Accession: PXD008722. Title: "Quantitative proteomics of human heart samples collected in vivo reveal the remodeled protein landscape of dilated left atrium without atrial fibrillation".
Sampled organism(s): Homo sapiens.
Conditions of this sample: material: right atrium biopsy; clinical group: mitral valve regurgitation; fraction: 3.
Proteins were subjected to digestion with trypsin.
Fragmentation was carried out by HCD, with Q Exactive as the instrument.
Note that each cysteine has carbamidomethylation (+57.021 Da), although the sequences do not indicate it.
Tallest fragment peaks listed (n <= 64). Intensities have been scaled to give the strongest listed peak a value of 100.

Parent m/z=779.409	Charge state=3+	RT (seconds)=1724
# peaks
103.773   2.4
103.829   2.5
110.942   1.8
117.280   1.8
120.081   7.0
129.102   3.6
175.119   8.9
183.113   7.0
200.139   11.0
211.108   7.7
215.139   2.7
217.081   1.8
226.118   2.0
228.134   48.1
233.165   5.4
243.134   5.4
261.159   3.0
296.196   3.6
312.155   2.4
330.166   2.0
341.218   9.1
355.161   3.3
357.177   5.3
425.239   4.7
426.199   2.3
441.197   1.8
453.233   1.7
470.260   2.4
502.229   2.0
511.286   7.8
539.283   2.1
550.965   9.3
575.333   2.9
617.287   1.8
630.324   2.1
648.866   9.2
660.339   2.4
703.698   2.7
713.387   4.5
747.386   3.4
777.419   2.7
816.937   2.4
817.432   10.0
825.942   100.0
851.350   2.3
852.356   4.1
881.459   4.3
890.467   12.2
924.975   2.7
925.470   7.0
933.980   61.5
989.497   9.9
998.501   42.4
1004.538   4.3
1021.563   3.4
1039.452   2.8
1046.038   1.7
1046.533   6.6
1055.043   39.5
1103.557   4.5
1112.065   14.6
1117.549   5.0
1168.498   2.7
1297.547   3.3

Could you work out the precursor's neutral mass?
(m/z − 1.00728) × 3 = 2335.205 Da.

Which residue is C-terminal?
Arginine, written R.

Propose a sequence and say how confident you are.
INLESEPQEFKPIGTAHNRR
Match probability: 99%

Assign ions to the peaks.
* 120.081 = Imm-F
* 175.119 = y1
* 200.139 = a2
* 211.108 = b2-NH3
* 215.139 = internal-LE-CO
* 217.081 = internal-ES
* 226.118 = internal-PQ
* 228.134 = b2
* 243.134 = internal-LE
* 312.155 = internal-LES-H2O
* 330.166 = internal-LES
* 341.218 = b3
* 355.161 = internal-EPQ
* 357.177 = internal-NLE
* 453.233 = b4-NH3
* 470.260 = b4
* 502.229 = internal-PQEF
* 511.286 = y9 2+
* 539.283 = b5-H2O
* 575.333 = y10 2+
* 630.324 = internal-PQEFK
* 648.866 = y11 2+
* 703.698 = y18 3+
* 713.387 = y12 2+
* 777.419 = y13 2+
* 816.937 = y14-H2O 2+
* 817.432 = y14-NH3 2+
* 825.942 = y14 2+
* 881.459 = y15-H2O 2+
* 890.467 = y15 2+
* 924.975 = y16-H2O 2+
* 925.470 = y16-NH3 2+
* 933.980 = y16 2+
* 989.497 = y17-H2O 2+
* 998.501 = y17 2+
* 1004.538 = y9-NH3
* 1021.563 = y9
* 1046.038 = y18-H2O 2+
* 1046.533 = y18-NH3 2+
* 1055.043 = y18 2+
* 1103.557 = y19-NH3 2+
* 1112.065 = y19 2+